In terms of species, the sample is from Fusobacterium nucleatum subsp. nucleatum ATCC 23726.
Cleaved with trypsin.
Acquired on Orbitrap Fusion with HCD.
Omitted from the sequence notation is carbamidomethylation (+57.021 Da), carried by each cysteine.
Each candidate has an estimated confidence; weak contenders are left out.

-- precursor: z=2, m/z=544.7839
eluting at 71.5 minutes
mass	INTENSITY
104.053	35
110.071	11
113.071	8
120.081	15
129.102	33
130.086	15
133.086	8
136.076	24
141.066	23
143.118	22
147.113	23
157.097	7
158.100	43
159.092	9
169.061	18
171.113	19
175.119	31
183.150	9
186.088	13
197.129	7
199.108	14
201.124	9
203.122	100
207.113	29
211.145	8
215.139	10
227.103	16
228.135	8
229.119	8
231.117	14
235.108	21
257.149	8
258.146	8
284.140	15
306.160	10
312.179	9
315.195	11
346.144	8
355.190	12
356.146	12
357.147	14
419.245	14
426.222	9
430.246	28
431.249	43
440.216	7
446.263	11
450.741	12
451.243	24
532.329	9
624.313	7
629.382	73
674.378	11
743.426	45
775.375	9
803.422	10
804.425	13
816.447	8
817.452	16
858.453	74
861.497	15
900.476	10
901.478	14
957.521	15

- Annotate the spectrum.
  y1 = 175.12 | y2 = 306.16 | y3 = 419.25 | y4 = 532.33 | y5 = 629.38 | y5^2 = 315.20 | y6 = 743.43 | y7 = 858.45 | y8 = 957.52 | b2 = 231.12 | b3 = 346.14 | a2 = 203.12 | internal-DNPI = 440.22 | Imm-M = 104.05

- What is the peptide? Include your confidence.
  MVDNPIIMR
Est. probability: 99%
Also possible: none close

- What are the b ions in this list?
  b2 and b3.

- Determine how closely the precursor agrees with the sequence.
  A theoretical m/z of 544.7832 puts the error at +1.3 ppm.